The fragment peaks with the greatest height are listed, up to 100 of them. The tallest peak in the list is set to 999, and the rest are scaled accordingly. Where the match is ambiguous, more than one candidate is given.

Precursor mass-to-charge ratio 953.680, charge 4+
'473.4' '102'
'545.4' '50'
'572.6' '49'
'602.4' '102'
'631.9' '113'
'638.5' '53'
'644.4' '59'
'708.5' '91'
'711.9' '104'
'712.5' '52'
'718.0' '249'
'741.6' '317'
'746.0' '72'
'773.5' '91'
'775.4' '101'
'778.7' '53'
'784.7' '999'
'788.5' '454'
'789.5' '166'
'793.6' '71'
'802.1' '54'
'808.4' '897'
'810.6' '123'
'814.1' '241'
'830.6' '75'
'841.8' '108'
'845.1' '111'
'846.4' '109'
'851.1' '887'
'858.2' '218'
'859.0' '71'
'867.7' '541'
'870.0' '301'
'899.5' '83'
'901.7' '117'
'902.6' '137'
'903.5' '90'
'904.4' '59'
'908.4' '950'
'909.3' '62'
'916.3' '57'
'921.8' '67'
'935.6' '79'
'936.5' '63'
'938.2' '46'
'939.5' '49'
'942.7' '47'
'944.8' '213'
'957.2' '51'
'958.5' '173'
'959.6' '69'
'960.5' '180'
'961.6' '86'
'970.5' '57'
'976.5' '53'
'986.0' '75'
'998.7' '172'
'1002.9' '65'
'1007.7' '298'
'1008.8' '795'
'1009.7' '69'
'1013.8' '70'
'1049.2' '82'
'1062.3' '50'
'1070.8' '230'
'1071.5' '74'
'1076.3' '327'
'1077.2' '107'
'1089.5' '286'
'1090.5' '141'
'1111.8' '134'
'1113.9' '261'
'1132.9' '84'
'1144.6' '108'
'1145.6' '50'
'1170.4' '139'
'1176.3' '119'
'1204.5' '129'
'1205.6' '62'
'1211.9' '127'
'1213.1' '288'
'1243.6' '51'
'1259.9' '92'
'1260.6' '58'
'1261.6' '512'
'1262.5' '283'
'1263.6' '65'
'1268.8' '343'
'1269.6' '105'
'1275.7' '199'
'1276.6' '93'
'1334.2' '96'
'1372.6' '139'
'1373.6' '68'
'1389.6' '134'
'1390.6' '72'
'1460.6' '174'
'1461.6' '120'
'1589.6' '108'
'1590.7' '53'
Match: (tmt)-GEEVEGAGWMPGREPTTHAEAQGDEGDGEEGLQR picked at isotope +1
Confidence: 60%
Runners-up: (tmt)-GEEVEGAGWMPGREPTTHAEAQ(deam)GDEGDGEEGLQR, 25%
From protein: Protein AHNAK2 (AHNAK2, Q8IVF2)
Location: 529-562
Protein's organism: Homo sapiens
Observed mass: 3810.691 Da (M+1 peak)
Peaks accounted for under the best match: 473.4: y4+; 545.4: b3+; 602.4: y5+; 644.4: b4+; 718.0: b18+++; 741.6: b19+++; 773.5: b5+; 784.7: b20+++; 788.5: y7+; 789.5: y7+ M+1; 793.6: b13++; 808.4: b21+++; 814.1: y23+++; 846.4: y24+++; 851.1: b22+++; 858.2: b14++; 870.0: b23+++; 899.5: y17++; 901.7: b7+; 903.5: y8+; 904.4: y8+ M+1; 908.4: b24+++; 958.5: b8+; 959.6: b8+ M+1; 960.5: y9+; 961.6: y9+ M+1; 998.7: b17-H2O++; 1007.7: b17++; 1008.8: b27+++; 1049.2: y20++; 1070.8: b29+++; 1071.5: y10-H2O+; 1076.3: b18++; 1089.5: y10+; 1090.5: y10+ M+1; 1111.8: b19++; 1113.9: y21++ or b30+++; 1132.9: y32+++ or b31+++; 1144.6: b9+; 1145.6: b9+ M+1; 1176.3: b20++; 1204.5: y11+; 1205.6: y11+ M+1; 1211.9: b21++; 1243.6: y12-H2O+; 1261.6: y12+; 1262.5: y12+ M+1; 1268.8: y24++; 1275.7: b10+ or b22++; 1334.2: y25++; 1372.6: y13-NH3+ or b11+; 1389.6: y13+; 1390.6: y13+ M+1; 1460.6: y14+; 1461.6: y14+ M+1; 1589.6: y15+; 1590.7: y15+ M+1

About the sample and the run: Organism(s): Homo sapiens. Cleaved with trypsin. Instrument: Orbitrap Fusion Lumos; fragmentation: CID. Fragment tolerance: 0.5 m/z.